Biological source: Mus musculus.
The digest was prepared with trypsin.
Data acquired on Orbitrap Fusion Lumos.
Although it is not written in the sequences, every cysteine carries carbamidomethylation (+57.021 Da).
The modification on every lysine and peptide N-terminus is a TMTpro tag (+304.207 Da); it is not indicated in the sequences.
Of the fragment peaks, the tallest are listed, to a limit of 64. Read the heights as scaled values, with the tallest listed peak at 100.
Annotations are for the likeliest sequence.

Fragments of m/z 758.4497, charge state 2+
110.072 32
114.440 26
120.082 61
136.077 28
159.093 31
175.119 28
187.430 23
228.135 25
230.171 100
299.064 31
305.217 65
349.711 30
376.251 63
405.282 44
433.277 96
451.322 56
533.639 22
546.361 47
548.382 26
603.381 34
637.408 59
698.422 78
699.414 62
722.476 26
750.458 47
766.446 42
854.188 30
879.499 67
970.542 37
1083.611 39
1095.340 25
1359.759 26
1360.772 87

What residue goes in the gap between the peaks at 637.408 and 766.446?
Observed 129.038, residue mass 129.043, matched to glutamate (E).

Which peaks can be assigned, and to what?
[(451.32, "y(1)"), (637.41, "y(2)"), (766.45, "y(3)"), (970.54, "y(5)"), (1083.61, "y(6)"), (433.28, "b(1)"), (546.36, "b(2)"), (603.38, "b(3)"), (750.46, "b(4)"), (879.50, "b(5)"), (405.28, "a(1)"), (120.08, "imm(F)"), (159.09, "imm(W)"), (305.22, "tag ion")]

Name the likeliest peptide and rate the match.
QLGFEWK
Estimated confidence: almost certain, 99%

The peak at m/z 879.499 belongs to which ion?
Peak m/z 879.499 -> b(5): the first 5 residues (QLGFE), charge 1+.

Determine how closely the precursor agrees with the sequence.
Theoretical m/z 758.4444; mass error +7.0 ppm.

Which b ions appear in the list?
b1, b2, b3, b4 and b5.